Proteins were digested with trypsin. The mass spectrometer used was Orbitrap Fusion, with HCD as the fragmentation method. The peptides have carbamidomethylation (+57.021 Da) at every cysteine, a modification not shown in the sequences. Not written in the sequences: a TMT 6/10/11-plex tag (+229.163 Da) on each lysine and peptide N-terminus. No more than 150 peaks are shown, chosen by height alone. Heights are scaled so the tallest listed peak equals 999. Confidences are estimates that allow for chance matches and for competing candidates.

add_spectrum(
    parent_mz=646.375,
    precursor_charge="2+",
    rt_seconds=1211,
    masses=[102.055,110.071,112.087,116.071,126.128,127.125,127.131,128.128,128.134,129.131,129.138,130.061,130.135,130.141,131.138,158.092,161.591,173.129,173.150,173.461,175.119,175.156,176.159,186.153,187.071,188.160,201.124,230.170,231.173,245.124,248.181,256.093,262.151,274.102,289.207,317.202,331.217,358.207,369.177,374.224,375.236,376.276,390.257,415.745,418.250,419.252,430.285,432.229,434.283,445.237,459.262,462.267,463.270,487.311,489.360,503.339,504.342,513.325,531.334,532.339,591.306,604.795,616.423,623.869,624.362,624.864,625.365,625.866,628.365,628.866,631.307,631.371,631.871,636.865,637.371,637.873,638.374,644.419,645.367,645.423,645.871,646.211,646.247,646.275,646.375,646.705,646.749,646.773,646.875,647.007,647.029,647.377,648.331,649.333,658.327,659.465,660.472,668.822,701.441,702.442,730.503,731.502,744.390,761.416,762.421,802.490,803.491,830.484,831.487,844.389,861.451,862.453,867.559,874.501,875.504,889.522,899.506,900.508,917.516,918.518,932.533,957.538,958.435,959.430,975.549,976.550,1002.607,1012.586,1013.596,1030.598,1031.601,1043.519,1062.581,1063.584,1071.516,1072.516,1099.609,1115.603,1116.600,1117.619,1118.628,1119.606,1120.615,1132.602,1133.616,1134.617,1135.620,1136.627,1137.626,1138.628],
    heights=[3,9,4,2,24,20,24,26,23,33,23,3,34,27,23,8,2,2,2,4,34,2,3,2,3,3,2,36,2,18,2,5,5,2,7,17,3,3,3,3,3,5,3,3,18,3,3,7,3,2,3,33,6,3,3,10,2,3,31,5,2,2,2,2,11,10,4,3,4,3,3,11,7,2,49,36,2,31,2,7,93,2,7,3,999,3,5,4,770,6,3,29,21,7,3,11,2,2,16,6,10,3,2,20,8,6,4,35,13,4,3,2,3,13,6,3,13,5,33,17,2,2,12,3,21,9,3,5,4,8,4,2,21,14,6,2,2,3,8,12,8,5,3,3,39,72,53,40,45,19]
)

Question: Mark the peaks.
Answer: 175.12 y1 | 262.15 y2 | 375.24 y3 | 462.27 y4 | 591.31 y5 | 648.33 y6 | 761.42 y7 | 874.50 y8 | 975.55 y9 | 317.20 b1 | 418.25 b2 | 531.33 b3 | 644.42 b4 | 701.44 b5 | 830.48 b6 | 917.52 b7 | 1030.60 b8 | 158.09 y1-NH3 | 245.12 y2-NH3 | 358.21 y3-NH3 | 445.24 y4-NH3 | 631.31 y6-NH3 | 744.39 y7-NH3 | 957.54 y9-H2O | 513.33 b3-H2O | 899.51 b7-H2O | 1012.59 b8-H2O | 289.21 a1 | 390.26 a2 | 503.34 a3 | 616.42 a4 | 802.49 a6 | 889.52 a7 | 1002.61 a8 | 637.37 precursor-H2O^2+ | 646.38 precursor^2+ | 173.13 SI-CO internal | 187.07 GE internal | 201.12 SI internal | 256.09 GES-H2O internal | 274.10 GES internal | 102.06 E immonium | 112.09 R-NH3 immonium | 230.17 cleaved tag | 126.13 tag reporter | 127.13 tag reporter | 127.13 tag reporter | 128.13 tag reporter | 128.13 tag reporter | 129.13 tag reporter | 129.14 tag reporter | 130.14 tag reporter | 130.14 tag reporter | 131.14 tag reporter | 231.17 cleaved tag iso1 | 419.25 b2 iso1 | 463.27 y4 iso1 | 504.34 a3 iso1 | 532.34 b3 iso1 | 637.87 precursor-H2O^2+ iso1 | 638.37 precursor-H2O^2+ iso2 | 645.42 b4 iso1 | 649.33 y6 iso1 | 702.44 b5 iso1 | 762.42 y7 iso1 | 803.49 a6 iso1 | 831.49 b6 iso1 | 875.50 y8 iso1 | 900.51 b7-H2O iso1 | 918.52 b7 iso1 | 976.55 y9 iso1 | 1013.60 b8-H2O iso1 | 1031.60 b8 iso1

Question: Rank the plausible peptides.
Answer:
- STIIGESISR: 99%

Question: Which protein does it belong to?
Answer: Arginine--tRNA ligase, cytoplasmic (RARS1, P54136), residues 214 to 223.

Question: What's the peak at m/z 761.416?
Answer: The peak at m/z 761.416 is y7: the last 7 residues (IGESISR), charge 1+.